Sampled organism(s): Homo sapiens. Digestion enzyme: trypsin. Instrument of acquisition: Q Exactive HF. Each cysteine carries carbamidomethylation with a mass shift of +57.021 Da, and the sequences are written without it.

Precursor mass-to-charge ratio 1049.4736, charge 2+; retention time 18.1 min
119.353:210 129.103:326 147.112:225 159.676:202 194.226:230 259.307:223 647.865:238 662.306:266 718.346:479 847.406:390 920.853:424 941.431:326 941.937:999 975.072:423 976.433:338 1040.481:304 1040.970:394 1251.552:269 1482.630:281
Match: TDGSQKTESSTEGKEQEEK
Reliability: 0.90
Alternatives: n/a
Formula: C82H136N24O40 | Theoretical neutral mass: 2096.9346 Da | Mass error: -0.9 ppm | Explained intensity: 51% | Bond coverage: 5 of 18 | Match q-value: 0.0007 | Protein match: Matrin-3 (MATR3, P43243) | Organism: Homo sapiens | Residues whose order the peaks leave open: T1-D2, G3-T7, E8-E12, G13-K14, E15-E18
Peak labels:
y1-H2O+ 129.103
y1+ 147.112
y5+ 662.306
b7+ 718.346
y7+ 847.406
y17++ 941.431
b18++ 976.433
parent-H2O++ 1040.481
parent-NH3++ 1040.970
b12+ 1251.552